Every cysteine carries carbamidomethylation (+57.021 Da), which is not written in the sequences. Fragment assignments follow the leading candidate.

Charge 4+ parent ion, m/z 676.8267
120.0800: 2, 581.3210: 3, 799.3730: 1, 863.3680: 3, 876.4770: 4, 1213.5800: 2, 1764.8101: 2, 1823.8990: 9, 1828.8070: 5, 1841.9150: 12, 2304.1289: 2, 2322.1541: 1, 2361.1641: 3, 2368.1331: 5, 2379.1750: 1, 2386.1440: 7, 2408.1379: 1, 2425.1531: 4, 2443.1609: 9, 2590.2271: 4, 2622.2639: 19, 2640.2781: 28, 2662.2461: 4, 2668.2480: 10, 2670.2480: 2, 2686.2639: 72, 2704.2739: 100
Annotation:
p 2704.2739
y14 1841.9150
y14-H2O 1823.8990
y20 2443.1609
y19 2386.1440
y19-H2O 2368.1331
b17 1828.8070
y6 876.4770
y20-H2O 2425.1531
y21 2590.2271
b9 863.3680
b21++ 1213.5800
imm(F) 120.0800
b17-CH4SO 1764.8101
b21-H2O 2408.1379
y20-CH4SO 2379.1750
y19-CH4SO 2322.1541
b9-CH4SO 799.3730
Proposed sequence: GGFGPGKM[Oxidation]DSRGEHRQDRRERPY
Posterior probability: 90%
Formula: C111H174N42O36S
Calculated mass: 2703.2797 Da
Precursor error: -0.7 ppm
Explained intensity: 55%
Bonds covered: 6 of 22
Precursor neutral mass: 2703.278 Da

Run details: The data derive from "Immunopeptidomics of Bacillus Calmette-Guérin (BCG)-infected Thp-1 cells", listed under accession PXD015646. PMA-differentiated THP-1 cells infected with BCG-GFP; lysis, immunoprecipitation with W6/32 (HLA class I), acid elution, RP-HPLC cleanup into two pooled fractions (odd/even); nanoLC-MS/MS on Orbitrap Fusion Lumos, HCD, searched with no enzyme specificity. The sample: organism: Homo sapiens infected with Mycobacterium bovis BCG; strain: THP-1; material: macrophage-like cells (PMA-differentiated); treatment: infection with BCG-GFP; extract: HLA class I-bound peptides (W6/32 immunoprecipitation); fraction: pooled odd HPLC fractions. Measurement was carried out with no protease digestion. The mass spectrometer used for acquisition was Orbitrap Fusion Lumos.